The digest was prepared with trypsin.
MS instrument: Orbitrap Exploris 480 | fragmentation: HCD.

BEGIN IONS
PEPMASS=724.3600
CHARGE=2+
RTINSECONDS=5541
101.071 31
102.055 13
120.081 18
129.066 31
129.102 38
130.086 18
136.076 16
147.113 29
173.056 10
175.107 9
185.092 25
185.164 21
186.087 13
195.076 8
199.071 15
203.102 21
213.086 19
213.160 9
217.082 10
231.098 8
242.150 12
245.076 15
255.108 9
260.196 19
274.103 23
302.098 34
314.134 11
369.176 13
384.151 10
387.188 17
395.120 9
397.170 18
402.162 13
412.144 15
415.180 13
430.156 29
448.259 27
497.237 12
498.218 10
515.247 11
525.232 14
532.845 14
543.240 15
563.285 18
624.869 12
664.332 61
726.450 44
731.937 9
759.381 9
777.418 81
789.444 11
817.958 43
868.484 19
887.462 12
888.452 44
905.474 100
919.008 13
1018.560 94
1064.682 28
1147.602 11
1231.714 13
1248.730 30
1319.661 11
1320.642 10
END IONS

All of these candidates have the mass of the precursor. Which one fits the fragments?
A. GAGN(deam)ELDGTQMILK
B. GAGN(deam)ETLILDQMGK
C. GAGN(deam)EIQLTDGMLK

Candidate C, GAGN(deam)EIQLTDGMLK.

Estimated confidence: 0.99
Fragment matches:
  905.474 y8+
  1018.560 y9+
  777.418 y7+
  664.332 y6+
  888.452 y8-NH3+
  129.102 y1-H2O+
  302.098 int GN(deam)E
  129.066 b2+
  101.071 a2+
  430.156 b5+
  147.113 y1+
  448.259 y4+
  274.103 int TDG
  260.196 y2+
  563.285 y5+
  130.086 y1-NH3+
  387.188 int LTDG
  543.240 b6+
  245.076 int N(deam)E
  199.071 int TD-H2O
  412.144 b5-H2O+
  525.232 b6-H2O+
  415.180 int GN(deam)EI
  402.162 a5+
  102.055 imm. E
  186.087 b3+
  242.150 int IQ
  887.462 y8-H2O+
  1147.602 y10+
  515.247 a6+
  1319.661 y12+
  173.056 int GN(deam)
  217.082 int TD